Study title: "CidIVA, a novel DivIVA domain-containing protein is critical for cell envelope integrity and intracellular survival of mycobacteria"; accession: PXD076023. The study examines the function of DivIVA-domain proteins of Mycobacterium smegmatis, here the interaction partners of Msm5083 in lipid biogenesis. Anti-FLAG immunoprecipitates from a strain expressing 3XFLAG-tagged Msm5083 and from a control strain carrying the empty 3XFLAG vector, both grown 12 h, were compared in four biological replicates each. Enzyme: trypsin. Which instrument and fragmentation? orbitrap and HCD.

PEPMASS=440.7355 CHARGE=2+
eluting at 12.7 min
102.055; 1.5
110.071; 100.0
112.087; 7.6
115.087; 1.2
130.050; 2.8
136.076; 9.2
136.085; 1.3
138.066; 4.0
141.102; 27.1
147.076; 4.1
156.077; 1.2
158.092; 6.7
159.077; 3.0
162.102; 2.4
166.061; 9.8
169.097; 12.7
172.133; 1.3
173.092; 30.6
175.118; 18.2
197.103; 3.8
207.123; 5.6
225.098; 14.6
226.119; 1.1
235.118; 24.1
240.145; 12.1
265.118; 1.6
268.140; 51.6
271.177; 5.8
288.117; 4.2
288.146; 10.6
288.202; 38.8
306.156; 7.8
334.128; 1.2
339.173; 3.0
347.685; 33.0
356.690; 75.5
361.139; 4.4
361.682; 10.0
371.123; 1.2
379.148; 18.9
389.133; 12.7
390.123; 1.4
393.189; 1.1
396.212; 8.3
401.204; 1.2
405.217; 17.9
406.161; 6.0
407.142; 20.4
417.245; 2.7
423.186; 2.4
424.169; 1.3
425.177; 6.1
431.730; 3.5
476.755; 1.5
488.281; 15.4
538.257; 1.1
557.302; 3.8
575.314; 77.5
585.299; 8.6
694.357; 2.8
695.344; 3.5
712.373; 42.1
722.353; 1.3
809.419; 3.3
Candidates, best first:
* APHSAEIR - 99%
Modified residues: none; Chemical formula: C37H61N13O12; Calculated mass: 879.4563 Da; Mass error: +0.2 ppm; Precursor neutral mass: 879.456 Da; Order not shown by the fragments: none
Explained peaks:
imm H: 110.071
y5: 575.314
y6^2: 356.690
y6: 712.373
y2: 288.202
y6-18^2: 347.685
a2: 141.102
int(PH): 235.118
y1: 175.118
y7^2: 405.217
y4: 488.281
int(HS): 225.098
b2: 169.097
b3-18: 288.146
y7-18^2: 396.212
b3: 306.156
imm R-17: 112.087
y1-17: 158.092
int(HSAE): 425.177
y2-17: 271.177
int(PH-28): 207.123
int(SAE): 288.117
int(HS-28): 197.103
y5-18: 557.302
precursor-18^2: 431.730
y6-17: 695.344
y7: 809.419
int(SA): 159.077
y6-18: 694.357
y3: 417.245
imm E: 102.055
int(SAEI): 401.204
b4: 393.189